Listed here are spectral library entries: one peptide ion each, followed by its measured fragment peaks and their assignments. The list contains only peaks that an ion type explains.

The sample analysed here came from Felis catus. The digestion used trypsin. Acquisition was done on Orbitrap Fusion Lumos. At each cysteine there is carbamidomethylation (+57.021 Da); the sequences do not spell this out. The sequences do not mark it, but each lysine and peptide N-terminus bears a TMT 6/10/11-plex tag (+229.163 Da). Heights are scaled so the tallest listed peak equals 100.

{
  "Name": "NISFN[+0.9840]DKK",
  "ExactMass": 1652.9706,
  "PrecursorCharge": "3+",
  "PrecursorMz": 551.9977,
  "peaks": [[120.080,14,"immonium F"],[230.170,51,"whole tag"],[316.217,4,"a1"],[344.212,28,"b1"],[367.269,53,"y2(2+)"],[376.275,18,"y1"],[424.783,100,"y3(2+)"],[429.301,10,"a2"],[457.296,17,"b2"],[473.783,5,"y4-NH3(2+)"],[482.296,22,"y4(2+)"],[544.327,15,"b3"],[546.323,16,"precursor-NH3(3+)"],[555.830,6,"y5(2+)"],[599.346,20,"y6(2+)"],[655.887,16,"y7(2+)"],[673.383,4,"b4-H2O"],[691.390,5,"b4"],[806.421,50,"b5"],[921.446,25,"b6"],[963.584,5,"y4"]]
}
Estimated confidence: confident, 99%